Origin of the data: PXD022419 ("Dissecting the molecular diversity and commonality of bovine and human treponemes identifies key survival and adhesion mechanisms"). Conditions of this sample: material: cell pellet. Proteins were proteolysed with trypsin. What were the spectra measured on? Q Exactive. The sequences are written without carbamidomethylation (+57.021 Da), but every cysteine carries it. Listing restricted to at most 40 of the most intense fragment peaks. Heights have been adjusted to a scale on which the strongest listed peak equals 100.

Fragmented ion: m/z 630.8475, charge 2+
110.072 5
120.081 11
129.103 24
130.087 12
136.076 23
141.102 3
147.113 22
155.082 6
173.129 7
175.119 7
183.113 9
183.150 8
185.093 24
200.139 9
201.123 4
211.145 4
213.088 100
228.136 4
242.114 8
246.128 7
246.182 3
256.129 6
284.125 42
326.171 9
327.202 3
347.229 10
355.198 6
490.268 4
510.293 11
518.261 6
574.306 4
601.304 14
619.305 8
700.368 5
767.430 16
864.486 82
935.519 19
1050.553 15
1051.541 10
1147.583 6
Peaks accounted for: 147.113 is y1 +K, 246.182 is y2 +V, 347.229 is y3 +T, 510.293 is y4 +Y, 767.430 is y7 +GSL, 864.486 is y8 +P, 935.519 is y9 +A, 1050.553 is y10 +D, 574.306 is y11^2 +P, 211.145 is b2 +IP, 326.171 is b3 +D, 129.103 is y1-H2O, 130.087 is y1-NH3, 183.150 is a2, 155.082 is internal PG, 173.129 is internal SL-CO, 183.113 is internal SL-H2O, 185.093 is internal PD-CO, 201.123 is internal SL, 213.088 is internal PD, 242.114 is internal PGS, 284.125 is internal PDA, 355.198 is internal PGSL, 518.261 is internal PGSLY, 619.305 is internal PGSLYT, 136.076 is immonium Y
First choice: IPDAPGSLYTVK 99%
Modifications: none | Formula: C58H93N13O18 | Calculated monoisotopic mass: 1259.6762 Da | Precursor error: +3.4 ppm | Cleavages seen: 9 of 11 | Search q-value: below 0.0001 | Protein: Tetratricopeptide repeat protein (FUT82_08490, A0AAE6ITK8) | Residues: 160-171 | Measured neutral mass: 1259.680 Da | Order taken from the database: G6-L8